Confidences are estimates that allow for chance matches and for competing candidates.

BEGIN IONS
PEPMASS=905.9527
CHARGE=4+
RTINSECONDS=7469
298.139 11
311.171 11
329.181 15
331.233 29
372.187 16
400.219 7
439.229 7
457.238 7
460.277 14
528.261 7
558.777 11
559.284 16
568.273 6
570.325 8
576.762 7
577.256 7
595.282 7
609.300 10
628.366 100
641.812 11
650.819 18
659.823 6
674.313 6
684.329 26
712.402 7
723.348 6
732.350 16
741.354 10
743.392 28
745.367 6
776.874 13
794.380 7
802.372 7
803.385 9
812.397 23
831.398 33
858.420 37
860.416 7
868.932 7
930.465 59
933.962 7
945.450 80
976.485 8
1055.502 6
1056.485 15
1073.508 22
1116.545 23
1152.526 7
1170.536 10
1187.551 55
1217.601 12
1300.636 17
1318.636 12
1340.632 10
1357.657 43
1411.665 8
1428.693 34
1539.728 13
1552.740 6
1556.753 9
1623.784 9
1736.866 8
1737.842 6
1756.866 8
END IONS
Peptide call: KQDPSGAFVWTTYAALQSLQAGLNQSDDPAEIAK
Conf.: high
Next best: none
Modifications: none | Molecular formula: C160H246N42O54 | Theoretical neutral mass: 3619.7795 Da | Precursor mass error: +0.6 ppm | Bond coverage: 26 of 33
Fragment matches: 298.14 internal PAE | 311.17 internal LQS-H2O | 329.18 internal LQS | 331.23 y3 | 372.19 b3 | 400.22 internal ALQS | 457.24 internal QSLQ | 460.28 y4 | 558.78 b10++ | 559.28 internal PSGAFV | 595.28 b6-H2O | 609.30 b11++ | 628.37 y6 | 641.81 y12-H2O++ | 650.82 y12++ | 659.82 b12++ | 684.33 b7 | 732.35 b13-H2O++ | 741.35 b13++ | 743.39 y7 | 776.87 b14++ | 803.39 b15-H2O++ | 812.40 b15++ | 831.40 b8 | 858.42 y8 | 860.42 b16-NH3++ | 868.93 b16++ | 930.47 b9 | 933.96 y18-H2O++ | 945.45 y9 | 976.49 b18++ | 1055.50 y10-H2O | 1056.49 y10-NH3 | 1073.51 y10 | 1116.55 b10 | 1170.54 y11-NH3 | 1187.55 y11 | 1217.60 b11 | 1300.64 y12 | 1318.64 b12 | 1340.63 y13-NH3 | 1357.66 y13 | 1411.67 y14-NH3 | 1428.69 y14 | 1539.73 y15-NH3 | 1552.74 b14 | 1556.75 y15 | 1623.78 b15 | 1736.87 b16 | 1737.84 b33++ | 1756.87 y17

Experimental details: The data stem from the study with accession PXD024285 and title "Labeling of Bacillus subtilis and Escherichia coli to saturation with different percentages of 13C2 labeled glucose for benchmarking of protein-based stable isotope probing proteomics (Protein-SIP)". Species listed for the study: Escherichia coli and Bacillus subtilis subsp. subtilis 6051-HGW. Conditions of this sample: strain: K12; material: cells; medium: M9 minimal medium with glucose; treatment: glucose-2-13C labeling; dose: 0% 13C2 glucose (natural abundance). Digested with trypsin. Fragment spectra were generated by HCD and measured on Q Exactive Plus.